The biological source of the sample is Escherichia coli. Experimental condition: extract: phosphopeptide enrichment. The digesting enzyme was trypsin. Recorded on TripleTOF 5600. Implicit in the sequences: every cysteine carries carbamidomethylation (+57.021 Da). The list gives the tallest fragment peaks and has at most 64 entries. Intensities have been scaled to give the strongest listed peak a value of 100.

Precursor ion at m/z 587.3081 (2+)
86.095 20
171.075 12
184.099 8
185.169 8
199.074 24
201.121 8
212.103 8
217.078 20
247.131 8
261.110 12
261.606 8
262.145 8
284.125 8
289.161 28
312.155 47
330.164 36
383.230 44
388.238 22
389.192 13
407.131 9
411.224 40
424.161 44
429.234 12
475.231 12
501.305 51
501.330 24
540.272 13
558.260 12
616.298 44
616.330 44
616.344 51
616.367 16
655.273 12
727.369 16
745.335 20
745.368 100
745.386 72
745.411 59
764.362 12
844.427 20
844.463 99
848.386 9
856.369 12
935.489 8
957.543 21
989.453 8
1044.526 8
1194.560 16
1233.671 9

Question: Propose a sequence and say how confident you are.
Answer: ESLVEDLVNR (prob. 0.99)

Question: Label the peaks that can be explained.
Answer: [(86.095, "imm. L/I"), (199.074, "b2-H2O"), (217.078, "b2"), (289.161, "y2"), (312.155, "b3-H2O"), (330.164, "b3"), (388.238, "y3"), (411.224, "b4-H2O"), (429.234, "b4"), (501.305, "y4"), (540.272, "b5-H2O"), (616.344, "y5"), (727.369, "y6-H2O"), (745.386, "y6"), (844.463, "y7"), (957.543, "y8")]

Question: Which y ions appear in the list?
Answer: y2, y3, y4, y5, y6, y7 and y8.